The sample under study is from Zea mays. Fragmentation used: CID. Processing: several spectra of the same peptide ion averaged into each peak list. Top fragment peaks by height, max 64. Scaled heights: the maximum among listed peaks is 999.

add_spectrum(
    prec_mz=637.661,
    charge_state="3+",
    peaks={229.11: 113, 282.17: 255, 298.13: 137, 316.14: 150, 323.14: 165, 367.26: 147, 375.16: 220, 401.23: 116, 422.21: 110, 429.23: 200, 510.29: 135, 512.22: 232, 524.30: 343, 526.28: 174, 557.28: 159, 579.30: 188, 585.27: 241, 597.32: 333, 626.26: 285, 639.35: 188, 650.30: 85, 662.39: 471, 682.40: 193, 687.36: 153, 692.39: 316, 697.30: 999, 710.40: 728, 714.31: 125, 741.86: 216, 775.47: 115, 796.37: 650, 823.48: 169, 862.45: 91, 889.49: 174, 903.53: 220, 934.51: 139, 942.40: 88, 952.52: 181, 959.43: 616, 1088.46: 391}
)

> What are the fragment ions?
375.16 = y4, 512.22 = y5 +H, 626.26 = y6 +N, 697.30 = y7 +A, 796.37 = y8 +V, 959.43 = y9 +Y, 1088.46 = y10 +E, 741.86 = y14++, 229.11 = b2 +ID, 316.14 = b3 +S, 429.23 = b4 +L, 526.28 = b5 +P, 639.35 = b6 +L, 710.40 = b7 +A, 823.48 = b8 +I, 952.52 = b9 +E, 942.40 = y9-NH3, 298.13 = b3-H2O, 692.39 = b7-H2O, 934.51 = b9-H2O, 401.23 = a4, 682.40 = a7, 282.17 = int(PLA), 323.14 = int(ANH), 422.21 = int(VANH), 524.30 = int(PLAIE), 687.36 = int(PLAIEY)

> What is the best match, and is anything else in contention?
IDSLPLAIEYVANHPMAG [almost certain, 99%]